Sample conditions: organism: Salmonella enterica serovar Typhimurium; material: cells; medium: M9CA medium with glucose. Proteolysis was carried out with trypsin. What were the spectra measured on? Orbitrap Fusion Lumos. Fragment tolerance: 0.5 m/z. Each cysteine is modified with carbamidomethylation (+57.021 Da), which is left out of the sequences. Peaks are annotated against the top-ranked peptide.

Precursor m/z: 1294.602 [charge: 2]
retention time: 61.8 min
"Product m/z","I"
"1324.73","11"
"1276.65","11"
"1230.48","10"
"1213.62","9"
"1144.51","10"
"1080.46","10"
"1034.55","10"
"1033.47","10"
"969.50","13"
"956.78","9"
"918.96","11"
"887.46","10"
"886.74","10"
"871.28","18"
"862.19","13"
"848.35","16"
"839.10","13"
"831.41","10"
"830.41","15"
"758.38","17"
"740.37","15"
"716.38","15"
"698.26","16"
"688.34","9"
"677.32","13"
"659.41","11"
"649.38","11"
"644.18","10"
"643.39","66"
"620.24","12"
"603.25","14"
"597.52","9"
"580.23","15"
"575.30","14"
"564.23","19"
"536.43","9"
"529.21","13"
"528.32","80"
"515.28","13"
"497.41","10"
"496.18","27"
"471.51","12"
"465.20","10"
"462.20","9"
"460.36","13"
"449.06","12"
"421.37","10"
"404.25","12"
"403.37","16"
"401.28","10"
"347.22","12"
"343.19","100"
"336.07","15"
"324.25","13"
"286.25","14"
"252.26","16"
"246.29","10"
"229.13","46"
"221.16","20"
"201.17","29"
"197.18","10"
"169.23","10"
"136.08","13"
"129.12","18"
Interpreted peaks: y2 at 246.29 | y3 at 343.19 | y5 at 528.32 | y6 at 643.39 | y7 at 758.38 | y9 at 1033.47 | y11 at 1324.73 | b2 at 229.13 | b6 at 677.32 | b8 at 848.35 | y1-H2O at 129.12 | y7-H2O at 740.37 | y10-NH3 at 1144.51 | b3-H2O at 324.25 | b5-H2O at 496.18 | b7-H2O at 716.38 | b8-H2O at 830.41 | a2 at 201.17 | a6 at 649.38 | Imm-Y at 136.08 | y5 iso1 at 529.21
What it could be:
1. EVIDGYGNPATFYQM[+15.9949]QDN[+0.9840]GKPVK | high
Mods: oxidation on M15 and deamidation on N18 | Theoretical neutral mass: 2587.1901 Da | Backbone bonds with an ion: 10 of 22 | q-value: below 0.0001 | Measured neutral mass: 2587.189 Da